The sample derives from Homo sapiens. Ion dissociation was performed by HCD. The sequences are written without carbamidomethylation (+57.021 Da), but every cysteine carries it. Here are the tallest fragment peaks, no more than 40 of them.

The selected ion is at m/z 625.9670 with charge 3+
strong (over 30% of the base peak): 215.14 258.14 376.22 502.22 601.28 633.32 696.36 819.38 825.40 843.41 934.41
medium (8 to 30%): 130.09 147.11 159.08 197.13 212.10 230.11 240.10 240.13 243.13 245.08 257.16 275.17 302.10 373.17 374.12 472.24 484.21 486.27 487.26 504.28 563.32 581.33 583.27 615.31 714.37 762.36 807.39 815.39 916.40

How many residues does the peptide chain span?
16 residues in total.

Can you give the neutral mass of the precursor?
M = (m/z − 1.00728) × 3 = 1874.879 Da.

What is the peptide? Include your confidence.
ELVKEDEVDGEEQTQK
Confidence in the match: 99%

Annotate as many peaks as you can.
130.09: y1-NH3+
147.11: y1+
212.10: int. QT-H2O
215.14: a2+
230.11: int. QT
243.13: b2+
245.08: int. ED
257.16: y2-H2O+
258.14: y2-NH3+
275.17: y2+
302.10: int. DGE
373.17: y6-NH3++
374.12: int. EDE
376.22: y3+
472.24: int. VKED
486.27: y4-H2O+
487.26: y4-NH3+
502.22: int. KEDE
504.28: y4+
581.33: b5-H2O+
615.31: y5-H2O+
633.32: y5+
696.36: b6-H2O+
714.37: b6+
762.36: y6+
819.38: y7+
825.40: b7-H2O+
843.41: b7+
916.40: y8-H2O+
934.41: y8+

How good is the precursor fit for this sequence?
m/z calculated: 625.9655. Resulting error: +2.5 ppm.